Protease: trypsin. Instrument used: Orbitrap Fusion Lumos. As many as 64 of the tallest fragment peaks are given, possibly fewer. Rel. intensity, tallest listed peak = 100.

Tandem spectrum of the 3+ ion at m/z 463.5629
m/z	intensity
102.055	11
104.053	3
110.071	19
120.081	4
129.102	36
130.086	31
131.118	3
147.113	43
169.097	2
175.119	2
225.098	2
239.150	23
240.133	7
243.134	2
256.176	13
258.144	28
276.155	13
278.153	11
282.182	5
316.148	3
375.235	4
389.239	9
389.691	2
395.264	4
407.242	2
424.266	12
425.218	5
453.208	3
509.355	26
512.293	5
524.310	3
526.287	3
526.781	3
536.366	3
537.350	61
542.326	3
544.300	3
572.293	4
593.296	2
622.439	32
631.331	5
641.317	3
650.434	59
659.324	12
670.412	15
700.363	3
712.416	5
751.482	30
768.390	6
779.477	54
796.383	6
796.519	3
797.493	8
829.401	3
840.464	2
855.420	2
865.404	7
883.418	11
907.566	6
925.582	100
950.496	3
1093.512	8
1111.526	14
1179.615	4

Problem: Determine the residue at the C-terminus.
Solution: Lysine (K)

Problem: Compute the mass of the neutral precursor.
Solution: A neutral mass of 1387.667 Da follows from (m/z − 1.00728) × 3.

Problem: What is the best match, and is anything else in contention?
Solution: RPGNFSHSLDMK, probability 99%

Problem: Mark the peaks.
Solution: 147.11 (y1) | 278.15 (y2) | 593.30 (y5) | 572.29 (b5) | 659.32 (b6) | 796.38 (b7) | 883.42 (b8) | 1111.53 (b10) | 129.10 (y1-H2O) | 130.09 (y1-NH3) | 641.32 (b6-H2O) | 389.69 (b7-H2O++) | 865.40 (b8-H2O) | 1093.51 (b10-H2O) | 544.30 (a5) | 631.33 (a6) | 768.39 (a7) | 855.42 (a8) | 316.15 (int SLD) | 453.21 (int HSLD) | 104.05 (Imm-M) | 110.07 (Imm-H) | 120.08 (Imm-F)

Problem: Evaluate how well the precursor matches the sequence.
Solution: m/z (calc) = 463.5628; error = +0.1 ppm.

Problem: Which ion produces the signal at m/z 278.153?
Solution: The peak at m/z 278.153 is y2: the last 2 residues (MK), charge 1+.

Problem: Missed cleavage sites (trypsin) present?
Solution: Missed sites: 0.